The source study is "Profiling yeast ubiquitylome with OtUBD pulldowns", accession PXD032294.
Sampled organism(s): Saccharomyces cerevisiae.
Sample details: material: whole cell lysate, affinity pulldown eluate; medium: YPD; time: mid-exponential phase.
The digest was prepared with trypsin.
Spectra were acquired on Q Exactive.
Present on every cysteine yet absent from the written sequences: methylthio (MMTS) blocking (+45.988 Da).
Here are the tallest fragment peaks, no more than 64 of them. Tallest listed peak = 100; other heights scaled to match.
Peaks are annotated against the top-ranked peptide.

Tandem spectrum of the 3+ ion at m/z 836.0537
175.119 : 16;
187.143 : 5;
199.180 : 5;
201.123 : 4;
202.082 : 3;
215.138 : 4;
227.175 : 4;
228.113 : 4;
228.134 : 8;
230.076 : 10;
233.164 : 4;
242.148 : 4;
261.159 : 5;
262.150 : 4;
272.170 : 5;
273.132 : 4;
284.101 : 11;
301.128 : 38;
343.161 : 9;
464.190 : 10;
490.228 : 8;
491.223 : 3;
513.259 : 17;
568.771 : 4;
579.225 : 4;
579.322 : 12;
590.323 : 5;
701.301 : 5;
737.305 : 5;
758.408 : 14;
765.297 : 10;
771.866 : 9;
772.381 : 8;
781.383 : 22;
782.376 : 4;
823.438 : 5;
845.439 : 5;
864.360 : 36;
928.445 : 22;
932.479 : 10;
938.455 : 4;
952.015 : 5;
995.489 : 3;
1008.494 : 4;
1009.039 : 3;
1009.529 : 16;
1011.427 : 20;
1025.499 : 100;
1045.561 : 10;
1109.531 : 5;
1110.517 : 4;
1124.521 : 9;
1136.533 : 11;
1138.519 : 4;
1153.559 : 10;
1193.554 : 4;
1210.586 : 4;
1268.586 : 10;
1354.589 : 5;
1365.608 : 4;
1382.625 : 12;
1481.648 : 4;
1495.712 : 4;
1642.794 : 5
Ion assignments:
- 175.119: y1
- 579.322: y4
- 781.383: y6
- 928.445: y7
- 1025.499: y8
- 513.259: y8²⁺
- 1153.559: y9
- 1268.586: y10
- 1382.625: y11
- 1495.712: y12
- 1642.794: y13
- 301.128: b2
- 464.190: b3
- 579.225: b4
- 765.297: b5
- 864.360: b6
- 1011.427: b7
- 1124.521: b8
- 1481.648: b11
- 1136.533: y9-NH3
- 568.771: y9-NH3²⁺
- 1365.608: y11-NH3
- 273.132: a2
- 737.305: a5
- 202.082: internal-ND-CO
- 228.134: internal-LN
- 230.076: internal-ND
- 233.164: internal-FL-CO
- 261.159: internal-FL
- 343.161: internal-LND
- 490.228: internal-FLND
Top candidate: YHYDWVFLNDQPFSDEFKR
Probability correct: 99%
Molecular formula: C119H156N28O33; Monoisotopic mass: 2505.1390 Da; Intensity explained: 70%; Cleavages seen: 14 of 18; Organism: Saccharomyces cerevisiae; Measured neutral mass: 2505.139 Da; Stretches of unproven order: Y1-H2, S14-D15, E16-K18